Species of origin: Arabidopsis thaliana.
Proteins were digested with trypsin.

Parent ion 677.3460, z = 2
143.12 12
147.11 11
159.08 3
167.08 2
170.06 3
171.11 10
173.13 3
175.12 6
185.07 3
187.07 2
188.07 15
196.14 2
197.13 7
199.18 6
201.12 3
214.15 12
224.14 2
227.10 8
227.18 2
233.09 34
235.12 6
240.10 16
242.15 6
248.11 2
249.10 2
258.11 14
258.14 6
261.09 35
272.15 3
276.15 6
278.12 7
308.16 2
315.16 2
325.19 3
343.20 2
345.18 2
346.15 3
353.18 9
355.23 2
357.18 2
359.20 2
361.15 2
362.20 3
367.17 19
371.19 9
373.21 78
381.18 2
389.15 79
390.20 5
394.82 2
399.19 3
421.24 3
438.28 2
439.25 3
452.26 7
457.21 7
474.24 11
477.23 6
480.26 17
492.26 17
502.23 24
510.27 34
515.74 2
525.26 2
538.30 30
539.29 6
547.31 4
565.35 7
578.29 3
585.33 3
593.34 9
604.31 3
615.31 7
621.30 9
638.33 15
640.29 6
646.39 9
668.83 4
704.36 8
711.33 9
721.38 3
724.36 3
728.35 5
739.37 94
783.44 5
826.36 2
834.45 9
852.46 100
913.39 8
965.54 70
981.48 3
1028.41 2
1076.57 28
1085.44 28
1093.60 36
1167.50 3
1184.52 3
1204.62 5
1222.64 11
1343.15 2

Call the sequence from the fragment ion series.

Charge 2+ and m/z 677.3460 put the neutral mass of the precursor at 1352.677 Da.

y series read C-terminus first; origin at water plus a proton (19.018):
y1 147.11: +128.09 = K
y2 276.15: +129.04 = E
y3 373.21: +97.06 = P
y4 510.27: +137.06 = H
y5 638.33: +128.06 = Q
y6 739.37: +101.04 = T
y7 852.46: +113.09 = L/I
y8 965.54: +113.08 = L/I
y9 1093.60: +128.06 = Q
y10 1222.64: +129.04 = E
Final y -> MH+: 131.04 = M

We read the b series from the N-terminus, starting from a proton (1.007):
b2 261.09: +260.08 = possibly E + M
b3 389.15: +128.06 = Q
b4 502.23: +113.08 = L/I
b5 615.31: +113.08 = L/I
b? 981.48: +366.17 = a gap, not read here
From the last b ion to the whole peptide (MH+, less water): 354.19 = a gap, not read here

This spectrum was matched to MEQLLTQHPEK, which has a computed mass of 1352.676 Da. These steps cannot tell L from I.

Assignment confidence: 99%
Ion assignments: 852.46 is y7+ | 739.37 is y6+ | 389.15 is b3+ | 373.21 is y3+ | 965.54 is y8+ | 1093.60 is y9+ | 261.09 is b2+ | 510.27 is y4+ | 233.09 is a2+ | 538.30 is y9-H2O++ | 1076.57 is y9-NH3+ | 502.23 is b4+ | 367.17 is int TQH | 492.26 is y4-H2O+ | 480.26 is int LTQH | 240.10 is int EQ-H2O | 638.33 is y5+ | 258.11 is int EQ | 214.15 is int QL-CO | 474.24 is a4+ | 1222.64 is y10+ | 147.11 is y1+ | 353.18 is int EQL-H2O | 621.30 is y5-NH3+ | 371.19 is int EQL | 834.45 is y7-H2O+ | 227.10 is int PE | 615.31 is b5+ | 258.14 is y2-H2O+ | 242.15 is int QL | 235.12 is int HP | 276.15 is y2+ | 199.18 is int LL-CO | 1204.62 is y10-H2O+ | 668.83 is precursor-NH3++ | 547.31 is y9++ | 981.48 is b8+ | 325.19 is int LTQ-H2O | 227.18 is int LL | 355.23 is int QLL | 343.20 is int LTQ | 361.15 is a3+